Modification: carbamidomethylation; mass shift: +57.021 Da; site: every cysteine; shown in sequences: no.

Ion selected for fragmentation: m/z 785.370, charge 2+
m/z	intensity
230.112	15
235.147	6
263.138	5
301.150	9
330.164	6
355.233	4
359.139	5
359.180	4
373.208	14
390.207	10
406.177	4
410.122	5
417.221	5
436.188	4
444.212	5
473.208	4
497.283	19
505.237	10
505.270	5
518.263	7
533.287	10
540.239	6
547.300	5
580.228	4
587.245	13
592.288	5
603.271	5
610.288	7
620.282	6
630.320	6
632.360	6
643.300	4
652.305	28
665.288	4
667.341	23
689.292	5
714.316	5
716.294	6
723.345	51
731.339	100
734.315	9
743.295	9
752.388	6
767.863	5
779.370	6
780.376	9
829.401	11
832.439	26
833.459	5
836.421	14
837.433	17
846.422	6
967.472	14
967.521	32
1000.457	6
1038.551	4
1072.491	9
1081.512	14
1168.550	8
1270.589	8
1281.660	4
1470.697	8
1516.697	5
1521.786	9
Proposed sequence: TQATSNMIAFDASGR (prob. 99%)
PTMs: none; Elemental formula: C64H104N20O24S; Share of listed intensity explained: 30%; Backbone bonds with an ion: 10 of 14; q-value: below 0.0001; Source protein: DNA topoisomerase 2 (top2, P08096); Species: Schizosaccharomyces pombe; Observed mass: 1568.725 Da
Ion assignments:
230.112	15	b2
235.147	6	unknown
263.138	5	unknown
301.150	9	b3
330.164	6	unknown
355.233	4	unknown
359.139	5	unknown
359.180	4	unknown
373.208	14	unknown
390.207	10	y4
406.177	4	unknown
410.122	5	unknown
417.221	5	unknown
436.188	4	unknown
444.212	5	unknown
473.208	4	unknown
497.283	19	unknown
505.237	10	y5
505.270	5	unknown
518.263	7	unknown
533.287	10	unknown
540.239	6	unknown
547.300	5	unknown
580.228	4	unknown
587.245	13	unknown
592.288	5	unknown
603.271	5	b6
610.288	7	unknown
620.282	6	unknown
630.320	6	unknown
632.360	6	unknown
643.300	4	unknown
652.305	28	y6
665.288	4	unknown
667.341	23	unknown
689.292	5	unknown
714.316	5	unknown
716.294	6	b7-18
723.345	51	y7
731.339	100	unknown
734.315	9	b7
743.295	9	unknown
752.388	6	unknown
767.863	5	unknown
779.370	6	unknown
780.376	9	unknown
829.401	11	b8-18
832.439	26	unknown
833.459	5	unknown
836.421	14	y8
837.433	17	unknown
846.422	6	unknown
967.472	14	y9
967.521	32	unknown
1000.457	6	unknown
1038.551	4	unknown
1072.491	9	unknown
1081.512	14	y10
1168.550	8	y11
1270.589	8	unknown
1281.660	4	unknown
1470.697	8	unknown
1516.697	5	unknown
1521.786	9	unknown

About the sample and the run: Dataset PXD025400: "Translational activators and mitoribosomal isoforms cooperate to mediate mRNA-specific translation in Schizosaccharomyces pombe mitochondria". Derived from Schizosaccharomyces pombe 927. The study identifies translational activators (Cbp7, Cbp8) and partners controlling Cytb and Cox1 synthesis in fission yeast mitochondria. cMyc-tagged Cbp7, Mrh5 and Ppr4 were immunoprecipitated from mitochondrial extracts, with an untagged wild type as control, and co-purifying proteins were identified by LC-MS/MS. Recorded for this sample: material: mitochondria; extract: anti-cMyc immunoprecipitate. The digest was prepared with trypsin. Instrument used: timsTOF Pro.